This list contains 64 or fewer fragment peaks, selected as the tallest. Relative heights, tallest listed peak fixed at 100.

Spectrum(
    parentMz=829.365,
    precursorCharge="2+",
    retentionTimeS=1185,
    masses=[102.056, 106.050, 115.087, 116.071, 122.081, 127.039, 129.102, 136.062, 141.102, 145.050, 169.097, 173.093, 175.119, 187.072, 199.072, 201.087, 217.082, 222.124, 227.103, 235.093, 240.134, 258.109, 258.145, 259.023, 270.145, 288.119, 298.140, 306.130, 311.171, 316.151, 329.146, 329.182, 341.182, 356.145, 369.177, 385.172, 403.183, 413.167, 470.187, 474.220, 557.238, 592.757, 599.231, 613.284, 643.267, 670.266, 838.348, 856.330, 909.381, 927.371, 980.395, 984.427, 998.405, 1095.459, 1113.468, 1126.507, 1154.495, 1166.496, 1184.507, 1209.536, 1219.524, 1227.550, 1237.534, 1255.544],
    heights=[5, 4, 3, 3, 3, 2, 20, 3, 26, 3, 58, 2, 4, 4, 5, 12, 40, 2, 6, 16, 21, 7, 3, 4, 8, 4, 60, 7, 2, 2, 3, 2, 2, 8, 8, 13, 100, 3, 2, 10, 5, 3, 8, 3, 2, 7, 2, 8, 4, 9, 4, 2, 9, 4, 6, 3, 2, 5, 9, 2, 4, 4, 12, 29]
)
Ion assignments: [(106.050, "y1 +S"), (235.093, "y2 +E"), (306.130, "y3 +A"), (403.183, "y4 +P"), (474.220, "y5 +A"), (258.145, "b2 +EK"), (613.284, "b5 +PEE"), (984.427, "b10"), (1113.468, "b11 +E"), (557.238, "b11++"), (1184.507, "b12 +A"), (592.757, "b12++"), (1255.544, "b13 +A"), (217.082, "y2-H2O"), (288.119, "y3-H2O"), (385.172, "y4-H2O"), (240.134, "b2-H2O"), (1095.459, "b11-H2O"), (1166.496, "b12-H2O"), (1237.534, "b13-H2O"), (102.056, "a1"), (1227.550, "a13"), (141.102, "int. AP-CO"), (169.097, "int. AP"), (173.093, "int. EA-CO"), (187.072, "int. EG"), (201.087, "int. EA"), (227.103, "int. PE"), (258.109, "int. GEA"), (298.140, "int. PAE"), (311.171, "int. AAPA"), (329.146, "int. AGEA"), (356.145, "int. PEE"), (369.177, "int. EAAP"), (413.167, "int. PEEG"), (470.187, "int. PEEGG"), (599.231, "int. PEEGGE")]
Candidate peptides:
#1 EKPEEGGEAGEAAPAES	99%
Calculated monoisotopic mass: 1656.7115 Da; Explained intensity: 81%; Backbone bonds with an ion: 9 of 16; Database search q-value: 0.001; Observed mass: 1656.715 Da; Order not shown by the fragments: E1-K2, P3-E5, G6-G10

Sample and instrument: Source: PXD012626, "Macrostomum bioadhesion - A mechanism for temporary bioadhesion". The analysed material came from Macrostomum lignano. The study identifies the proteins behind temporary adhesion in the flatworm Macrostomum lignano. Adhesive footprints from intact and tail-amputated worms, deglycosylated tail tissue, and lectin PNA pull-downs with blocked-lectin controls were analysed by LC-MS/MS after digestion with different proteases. Digestion was done with trypsin. MS/MS on Q Exactive, fragmentation by HCD.